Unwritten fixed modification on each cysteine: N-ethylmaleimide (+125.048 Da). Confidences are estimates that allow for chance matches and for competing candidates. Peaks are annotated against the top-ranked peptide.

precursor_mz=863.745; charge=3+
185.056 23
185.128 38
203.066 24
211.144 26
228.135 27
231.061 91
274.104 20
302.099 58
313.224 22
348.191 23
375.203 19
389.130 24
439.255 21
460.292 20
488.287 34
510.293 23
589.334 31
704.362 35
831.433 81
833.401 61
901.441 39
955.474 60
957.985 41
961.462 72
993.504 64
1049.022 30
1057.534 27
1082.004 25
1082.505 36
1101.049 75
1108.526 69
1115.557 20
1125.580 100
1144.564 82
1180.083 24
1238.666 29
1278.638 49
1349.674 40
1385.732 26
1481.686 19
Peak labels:
b2	231.061
y20^2	1144.564
y19^2	1101.049
y7	961.462
y8	1108.526
y17^2	993.504
y6	833.401
b3	302.099
y10	1278.638
y16^2	957.985
y11	1349.674
y15^2	901.441
y1	185.128
y5	704.362
y4	589.334
y18-NH3^2	1049.022
y18^2	1057.534
a2	203.066
b4	389.130
y21^2	1180.083
y2	348.191
a3	274.104
b15	1481.686
Top hit: DDASSQALSDHLAGLFQEDQLYR(+10.01) (secure, 99%)
PTMs: a heavy SILAC label on R23; Molecular formula: C104[13C]6H167N27[15N]4O41; Calculated mass: 2588.2018 Da; Explained intensity: 64%; Backbone bonds with an ion: 16 of 22; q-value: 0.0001; Neutral mass: 2588.213 Da; Order taken from the database: S9-L12, G14-L15, Q20-L21

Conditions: In terms of species, the sample is from Drosophila melanogaster. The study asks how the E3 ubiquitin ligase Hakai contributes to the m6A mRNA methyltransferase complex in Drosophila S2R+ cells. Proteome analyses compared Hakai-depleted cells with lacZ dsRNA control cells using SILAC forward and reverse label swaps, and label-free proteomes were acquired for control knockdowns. Sample conditions: strain: S2R+; material: cells; silac mix: Hakai knockdown (heavy) vs lacZ control knockdown (light), forward. Digestion was done with trypsin. The instrument in this experiment was Q Exactive Plus; ions were fragmented by HCD.